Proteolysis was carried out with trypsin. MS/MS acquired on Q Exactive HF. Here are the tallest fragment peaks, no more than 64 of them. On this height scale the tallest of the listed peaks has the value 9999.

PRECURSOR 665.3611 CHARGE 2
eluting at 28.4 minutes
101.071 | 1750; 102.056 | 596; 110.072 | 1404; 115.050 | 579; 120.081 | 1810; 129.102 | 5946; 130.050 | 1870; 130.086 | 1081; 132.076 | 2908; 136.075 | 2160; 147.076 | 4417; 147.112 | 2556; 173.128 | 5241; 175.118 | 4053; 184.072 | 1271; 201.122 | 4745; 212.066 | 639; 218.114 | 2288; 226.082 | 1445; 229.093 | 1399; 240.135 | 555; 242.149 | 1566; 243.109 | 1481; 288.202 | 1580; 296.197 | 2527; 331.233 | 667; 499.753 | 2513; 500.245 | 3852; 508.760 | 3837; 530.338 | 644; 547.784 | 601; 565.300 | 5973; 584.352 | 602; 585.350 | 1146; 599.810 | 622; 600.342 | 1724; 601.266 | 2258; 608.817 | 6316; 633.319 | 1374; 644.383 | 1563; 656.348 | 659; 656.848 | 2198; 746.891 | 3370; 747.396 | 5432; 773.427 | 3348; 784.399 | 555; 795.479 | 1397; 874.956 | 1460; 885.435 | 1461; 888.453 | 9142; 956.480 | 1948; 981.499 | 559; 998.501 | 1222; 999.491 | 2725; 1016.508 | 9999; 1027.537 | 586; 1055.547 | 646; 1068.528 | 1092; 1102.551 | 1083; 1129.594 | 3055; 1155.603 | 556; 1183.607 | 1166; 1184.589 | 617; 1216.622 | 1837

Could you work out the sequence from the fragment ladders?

With a charge of 2+, the precursor at m/z 665.3611 amounts to 1328.708 Da as a neutral molecule.

y series, C-terminal end first, starting from the mass of water plus a proton (19.018):
y1 175.118: +156.100 = R
y2 288.202: +113.084 = L/I
y4 530.338: +242.136 = a mass that would fit E + L/I, or K + N
y5 644.383: +114.045 = N
y6 773.427: +129.044 = E
y7 888.453: +115.026 = D
y8 1016.508: +128.055 = Q
y9 1129.594: +113.086 = L/I
y10 1216.622: +87.028 = S
From the last y ion to the whole peptide (MH+): 113.09 = L/I

b ladder (N-terminus first), start = proton (1.007):
b2 201.122: +200.115 = a mass that would fit L/I + S, or T + V
b? 1155.603: +954.481 = a gap, not read here
Step from the final b ion to the whole peptide (MH+ - H2O): 156.10 = R

Sequence with mass gaps: LSLQDEN[242.136]LR. Any L could be I.

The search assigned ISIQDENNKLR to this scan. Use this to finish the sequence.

Gap 242.136 -> NK (242.138)
Calculated mass 1328.705 Da; observed 1328.708 Da.

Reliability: secure, 99%
Peaks accounted for: 101.071 immonium Q | 102.056 immonium E | 173.128 a2 | 175.118 y1 | 201.122 b2 | 229.093 NN internal | 242.149 IQ internal | 288.202 y2 | 296.197 b3-H2O | 499.753 y8-H2O(2+) | 500.245 y8-NH3(2+) | 508.760 y8(2+) | 530.338 y4 | 565.300 y9(2+) | 599.810 y10-H2O(2+) | 608.817 y10(2+) | 644.383 y5 | 656.348 prec-H2O(2+) | 656.848 prec-NH3(2+) | 773.427 y6 | 888.453 y7 | 998.501 y8-H2O | 999.491 y8-NH3 | 1016.508 y8 | 1129.594 y9 | 1155.603 b10 | 1216.622 y10